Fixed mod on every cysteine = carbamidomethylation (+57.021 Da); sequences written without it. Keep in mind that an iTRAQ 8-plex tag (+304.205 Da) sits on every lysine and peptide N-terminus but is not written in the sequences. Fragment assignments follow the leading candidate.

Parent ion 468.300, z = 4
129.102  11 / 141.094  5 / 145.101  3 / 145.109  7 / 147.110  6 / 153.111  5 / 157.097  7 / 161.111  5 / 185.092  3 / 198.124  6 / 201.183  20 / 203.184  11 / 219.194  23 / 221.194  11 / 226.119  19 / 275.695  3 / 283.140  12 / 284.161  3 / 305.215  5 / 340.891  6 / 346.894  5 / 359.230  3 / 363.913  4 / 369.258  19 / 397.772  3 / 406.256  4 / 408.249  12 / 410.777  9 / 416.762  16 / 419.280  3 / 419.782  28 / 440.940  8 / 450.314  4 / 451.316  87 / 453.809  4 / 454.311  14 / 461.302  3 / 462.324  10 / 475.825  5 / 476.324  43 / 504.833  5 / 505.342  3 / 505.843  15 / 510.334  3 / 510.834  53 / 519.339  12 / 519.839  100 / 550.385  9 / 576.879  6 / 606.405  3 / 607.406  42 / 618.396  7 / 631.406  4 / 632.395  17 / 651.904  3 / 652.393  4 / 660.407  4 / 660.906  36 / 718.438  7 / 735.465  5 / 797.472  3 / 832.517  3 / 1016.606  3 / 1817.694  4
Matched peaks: y1 +K at 451.316 | y2 +V at 550.385 | y2 2+ at 275.695 | y3 +G at 607.406 | y4 +Q at 735.465 | y5 +P at 832.517 | y5 2+ at 416.762 | b1 2+ +K at 369.258 | b2 2+ +T at 419.782 | b3 2+ +L at 476.324 | b4 2+ +S at 519.839 | b6 2+ +PQ at 632.395 | b7 2+ +G at 660.906 | y4-NH3 at 718.438 | y5-NH3 2+ at 408.249 | b2-H2O 2+ at 410.777 | b4-H2O 2+ at 510.834 | b7-H2O 2+ at 651.904 | b7-NH3 2+ at 652.393 | internal-GV-CO at 129.102 | internal-GV at 157.097 | internal-SP at 185.092 | internal-PQ-CO at 198.124 | internal-PQ at 226.119 | internal-PQG at 283.140 | cleaved tag at 305.215
Match: KTLSPQGVK
Assignment confidence: 99%
PTMs: only the fixed ones
Calculated monoisotopic mass: 1869.1816 Da
Matched intensity: 69%
Bond coverage: 8 of 8
Precursor neutral mass: 1869.171 Da

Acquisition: This one is from Phaeodactylum tricornutum. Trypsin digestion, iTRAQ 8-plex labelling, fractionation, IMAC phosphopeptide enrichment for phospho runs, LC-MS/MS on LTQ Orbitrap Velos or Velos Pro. Conditions of this sample: material: cells; fraction: fraction 1. Mass spectrometer: LTQ Orbitrap Velos.